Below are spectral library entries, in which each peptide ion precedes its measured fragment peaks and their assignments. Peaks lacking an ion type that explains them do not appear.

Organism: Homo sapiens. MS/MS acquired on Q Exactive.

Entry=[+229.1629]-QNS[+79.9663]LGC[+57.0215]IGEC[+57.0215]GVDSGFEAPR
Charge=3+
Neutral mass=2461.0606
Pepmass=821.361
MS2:
101.071   11 Imm-Q | 102.056   22 Imm-E | 120.081   45 Imm-F | 133.043   80 Imm-C(cam) |
158.092   12 y1-NH3 | 159.077   12 int GE-CO | 169.097   10 int AP | 171.113   22 int LG |
175.119   58 y1 | 187.072   31 int GE | 218.060   37 int GC[+57.0215] | 230.170   100 intact tag |
255.146   28 y2-NH3 | 272.172   86 y2 | 290.081   11 int EC[+57.0215] | 300.155   10 int IGE |
317.129   27 int C[+57.0215]GV | 329.092   10 int GEC[+57.0215]-H2O | 343.209   68 y3 | 347.102   15 int GEC[+57.0215] |
358.229   14 b1 | 541.295   38 b3-H3PO4 | 619.319   11 y5 | 654.379   37 b4-H3PO4 |
676.341   31 y6 | 711.401   23 b5-H3PO4 | 763.375   47 y7 | 809.375   21 b5 |
871.429   21 b6-H3PO4 | 878.401   75 y8 | 969.409   19 b6 | 1034.495   17 y10
//
Confidence in the match: secure, 99%